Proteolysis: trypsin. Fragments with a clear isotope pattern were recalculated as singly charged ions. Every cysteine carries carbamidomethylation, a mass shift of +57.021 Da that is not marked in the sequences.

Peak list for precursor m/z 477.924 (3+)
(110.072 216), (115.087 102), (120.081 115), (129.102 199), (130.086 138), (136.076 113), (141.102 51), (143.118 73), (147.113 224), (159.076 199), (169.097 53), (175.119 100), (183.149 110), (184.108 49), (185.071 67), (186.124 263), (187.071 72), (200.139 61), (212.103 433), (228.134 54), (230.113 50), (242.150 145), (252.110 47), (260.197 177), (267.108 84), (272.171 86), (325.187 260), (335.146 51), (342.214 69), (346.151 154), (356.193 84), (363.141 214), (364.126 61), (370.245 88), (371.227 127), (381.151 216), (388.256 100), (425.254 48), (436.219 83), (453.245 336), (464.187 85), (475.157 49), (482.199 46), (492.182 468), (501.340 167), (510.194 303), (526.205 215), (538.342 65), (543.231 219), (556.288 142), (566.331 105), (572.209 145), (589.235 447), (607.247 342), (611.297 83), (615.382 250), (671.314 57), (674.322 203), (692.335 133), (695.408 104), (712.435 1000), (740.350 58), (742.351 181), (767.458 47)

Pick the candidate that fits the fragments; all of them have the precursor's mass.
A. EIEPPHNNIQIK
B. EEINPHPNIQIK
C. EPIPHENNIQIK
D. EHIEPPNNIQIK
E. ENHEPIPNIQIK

Candidate E: ENHEPIPNIQIK. Matched b and y ion counts: 5 for A, 7 for B, 5 for C, 6 for D and 9 for E.

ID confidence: 0.99
Fragment matches: 110.072 is immonium H, 129.102 is y1-H2O, 130.086 is y1-NH3, 147.113 is y1, 184.108 is internal-PN-CO, 200.139 is internal-NI-CO, 212.103 is internal-PN, 228.134 is internal-NI, 242.150 is internal-IQ, 252.110 is internal-NH, 260.197 is y2, 267.108 is internal-HE, 325.187 is internal-IPN, 356.193 is internal-NIQ, 363.141 is b3-H2O, 364.126 is b3-NH3, 370.245 is y3-H2O, 371.227 is y3-NH3, 381.151 is b3, 388.256 is y3, 453.245 is internal-PNIQ, 482.199 is a4, 492.182 is b4-H2O, 501.340 is y4, 510.194 is b4, 566.331 is internal-PNIQI, 589.235 is b5-H2O, 607.247 is b5, 615.382 is y5, 695.408 is y6-NH3, 712.435 is y6